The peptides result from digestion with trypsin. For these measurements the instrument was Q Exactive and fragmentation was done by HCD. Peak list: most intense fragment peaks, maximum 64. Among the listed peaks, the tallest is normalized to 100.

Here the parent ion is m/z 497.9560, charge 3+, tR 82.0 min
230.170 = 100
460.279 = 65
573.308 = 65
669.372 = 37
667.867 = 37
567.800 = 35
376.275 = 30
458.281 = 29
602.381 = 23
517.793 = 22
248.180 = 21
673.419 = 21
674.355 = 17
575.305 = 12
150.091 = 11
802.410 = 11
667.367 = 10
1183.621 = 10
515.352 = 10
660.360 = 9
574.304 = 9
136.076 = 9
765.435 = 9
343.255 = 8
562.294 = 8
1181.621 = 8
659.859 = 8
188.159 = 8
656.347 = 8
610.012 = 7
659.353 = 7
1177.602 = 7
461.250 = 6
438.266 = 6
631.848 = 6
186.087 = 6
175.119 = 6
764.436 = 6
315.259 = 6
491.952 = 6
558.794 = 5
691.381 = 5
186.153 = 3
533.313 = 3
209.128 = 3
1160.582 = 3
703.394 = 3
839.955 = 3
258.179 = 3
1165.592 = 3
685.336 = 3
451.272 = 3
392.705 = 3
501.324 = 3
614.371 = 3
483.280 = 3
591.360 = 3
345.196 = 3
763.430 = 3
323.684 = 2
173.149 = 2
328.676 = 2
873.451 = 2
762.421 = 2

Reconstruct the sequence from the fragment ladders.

For the precursor at m/z 497.9560 in charge state 3+, the neutral mass is 1490.846 Da.

b series, read from the N-terminus, starting from a proton (1.007):
b1 343.255: +342.248 = L/I with the terminal +229.16
b2 458.281: +115.026 = D
b3 573.308: +115.027 = D
b4 674.355: +101.047 = T
b5 802.410: +128.055 = Q
b6 873.451: +71.041 = A
From the last b ion to the whole peptide (MH+ - H2O): 600.39 = a stretch of undetermined residues

Together the steps give [TMT6plex]-LDDTQA[gap 600.39], with each open stretch written as its mass. L is written for L/I.

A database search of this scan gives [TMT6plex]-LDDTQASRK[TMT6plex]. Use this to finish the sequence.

600.39 Da is SRK[TMT6plex], whose residues add up to 600.391.
The whole peptide comes to 1490.846 Da, against 1490.846 measured.

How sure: secure, 99%
Peak annotations:
230.170 tag ion
258.179 y2-NH3++
315.259 a1+
343.255 b1+
376.275 y1+
451.272 y6-H2O++
458.281 b2+
460.279 y6++
491.952 precursor-H2O+++
515.352 y2-NH3+
517.793 y7++
558.794 b8++
573.308 b3+
575.305 y8++
602.381 y3-NH3+
656.347 b4-H2O+
673.419 y4-NH3+
674.355 b4+
802.410 b5+
873.451 b6+